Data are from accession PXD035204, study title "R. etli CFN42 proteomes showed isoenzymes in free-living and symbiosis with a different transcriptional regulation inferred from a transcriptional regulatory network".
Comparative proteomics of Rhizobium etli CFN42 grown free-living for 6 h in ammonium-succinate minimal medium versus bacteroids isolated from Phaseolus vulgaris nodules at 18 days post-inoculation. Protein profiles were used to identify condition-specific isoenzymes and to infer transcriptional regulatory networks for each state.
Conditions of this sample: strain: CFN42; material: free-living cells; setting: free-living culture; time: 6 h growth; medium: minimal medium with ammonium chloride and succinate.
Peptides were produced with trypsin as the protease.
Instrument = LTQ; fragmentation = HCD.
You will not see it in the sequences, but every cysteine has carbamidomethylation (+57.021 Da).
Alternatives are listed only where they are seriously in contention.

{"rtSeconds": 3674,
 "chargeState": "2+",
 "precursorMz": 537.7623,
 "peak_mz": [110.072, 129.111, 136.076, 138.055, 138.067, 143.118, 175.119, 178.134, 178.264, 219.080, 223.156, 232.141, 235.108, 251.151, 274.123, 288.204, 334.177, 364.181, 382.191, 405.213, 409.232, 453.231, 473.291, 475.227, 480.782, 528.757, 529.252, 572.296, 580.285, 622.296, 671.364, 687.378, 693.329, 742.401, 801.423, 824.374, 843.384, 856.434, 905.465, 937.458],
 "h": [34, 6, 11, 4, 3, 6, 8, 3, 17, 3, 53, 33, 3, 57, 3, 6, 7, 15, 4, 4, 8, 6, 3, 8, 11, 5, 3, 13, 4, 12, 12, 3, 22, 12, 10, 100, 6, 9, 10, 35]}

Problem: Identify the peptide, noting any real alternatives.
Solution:
1. HLMAFGADGR - 0.99

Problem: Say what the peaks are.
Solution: 824.374 -> y8, 251.151 -> b2, 223.156 -> a2, 937.458 -> y9, 110.072 -> imm(H), 232.141 -> y2, 693.329 -> y7, 364.181 -> b3-H2O, 622.296 -> y6, 175.119 -> y1, 475.227 -> y5, 843.384 -> b8, 453.231 -> b4, 528.757 -> p-H2O++, 382.191 -> b3, 529.252 -> p-NH3++
Likely also present: GIYAVYPHR (2+), giving 334.177 -> b3, 405.213 -> b4, 409.232 -> y3, 572.296 -> y4, 671.364 -> y5, 742.401 -> y6, 905.465 -> y7